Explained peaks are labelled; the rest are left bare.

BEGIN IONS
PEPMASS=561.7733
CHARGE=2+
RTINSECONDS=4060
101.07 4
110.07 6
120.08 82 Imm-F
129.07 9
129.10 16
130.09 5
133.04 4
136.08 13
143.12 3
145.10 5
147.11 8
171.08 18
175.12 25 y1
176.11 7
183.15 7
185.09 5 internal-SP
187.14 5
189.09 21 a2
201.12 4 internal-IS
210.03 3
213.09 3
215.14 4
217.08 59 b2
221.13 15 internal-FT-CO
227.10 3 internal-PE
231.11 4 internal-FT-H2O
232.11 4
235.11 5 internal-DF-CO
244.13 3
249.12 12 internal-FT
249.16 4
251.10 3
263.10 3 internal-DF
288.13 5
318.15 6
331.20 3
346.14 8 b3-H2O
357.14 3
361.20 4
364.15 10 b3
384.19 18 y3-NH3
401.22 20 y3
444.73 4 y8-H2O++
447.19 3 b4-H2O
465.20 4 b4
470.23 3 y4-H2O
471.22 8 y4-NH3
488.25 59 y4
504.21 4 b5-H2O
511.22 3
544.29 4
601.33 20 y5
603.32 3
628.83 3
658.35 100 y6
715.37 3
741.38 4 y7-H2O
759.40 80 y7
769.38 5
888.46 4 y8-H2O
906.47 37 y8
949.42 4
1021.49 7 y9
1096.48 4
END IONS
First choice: TDFTGISPER
Chance of being right: 99%
Also possible: none close
Mods: none
Calculated mass: 1121.5353 Da
Intensity explained: 77%
Bond coverage: 8 of 9
Protein: Dolichyl-diphosphooligosaccharide--protein glycosyltransferase subunit DAD1 (DPMN_070526, A0A9D3Z643)
Location: 83-92
Residues whose order the peaks leave open: P8-E9

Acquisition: Sample source (organism): Dreissena rostriformis bugensis. The sample: material: digestive gland. Protease: trypsin. The data come from Q Exactive HF-X.